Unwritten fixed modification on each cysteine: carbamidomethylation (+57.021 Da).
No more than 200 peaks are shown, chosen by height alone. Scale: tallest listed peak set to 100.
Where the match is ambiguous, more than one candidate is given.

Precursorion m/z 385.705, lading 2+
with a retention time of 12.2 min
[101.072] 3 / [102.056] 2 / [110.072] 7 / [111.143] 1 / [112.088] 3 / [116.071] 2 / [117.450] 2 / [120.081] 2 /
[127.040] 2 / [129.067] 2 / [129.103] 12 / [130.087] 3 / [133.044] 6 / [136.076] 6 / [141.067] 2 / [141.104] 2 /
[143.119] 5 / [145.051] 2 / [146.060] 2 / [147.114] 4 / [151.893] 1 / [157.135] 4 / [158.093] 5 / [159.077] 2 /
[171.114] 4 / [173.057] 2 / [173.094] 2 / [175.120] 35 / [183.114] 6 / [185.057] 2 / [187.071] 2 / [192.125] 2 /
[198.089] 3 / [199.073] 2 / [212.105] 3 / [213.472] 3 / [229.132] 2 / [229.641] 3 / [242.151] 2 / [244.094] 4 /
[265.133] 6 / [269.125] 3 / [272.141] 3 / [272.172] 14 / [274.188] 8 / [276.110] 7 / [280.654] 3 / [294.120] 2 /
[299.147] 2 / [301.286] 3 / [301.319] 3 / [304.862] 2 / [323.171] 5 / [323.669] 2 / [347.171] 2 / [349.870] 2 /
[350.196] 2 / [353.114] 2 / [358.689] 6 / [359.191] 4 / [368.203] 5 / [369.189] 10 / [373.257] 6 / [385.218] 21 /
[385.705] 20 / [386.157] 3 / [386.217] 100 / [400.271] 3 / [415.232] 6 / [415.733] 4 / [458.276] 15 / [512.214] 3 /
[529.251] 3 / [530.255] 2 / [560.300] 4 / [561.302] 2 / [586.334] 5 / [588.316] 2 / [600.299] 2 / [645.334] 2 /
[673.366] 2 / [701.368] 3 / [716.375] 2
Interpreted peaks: immonium R-NH3 112.088, immonium C(cam) 133.044, a(2) 143.119, y(1)-NH3 158.093, b(2) 171.114, y(1) 175.120, b(3) 242.151, y(4)++ 265.133, y(2) 272.172, precursor++ 385.705, y(4) 529.251, y(4) M+1 530.255, y(5) 600.299
Suggested sequence: AVAPCPR, probability 80%

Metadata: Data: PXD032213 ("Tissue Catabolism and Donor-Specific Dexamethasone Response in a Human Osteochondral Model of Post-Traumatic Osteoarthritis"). Source species: Homo sapiens. Conditions of this sample: material: explant culture medium; clinical group: normal (Collins grade 0-1); treatment: mechanical injury + TNF-alpha/IL-6/sIL-6R; dose: 60% strain impact; 25 ng/mL TNF-alpha + 50 ng/mL IL-6 + 250 ng/mL sIL-6R; time: pooled medium days 3-21; medium: low-glucose phenol red-free DMEM. Protein digestion was performed with trypsin. Run on Q Exactive HF-X, fragmented with HCD.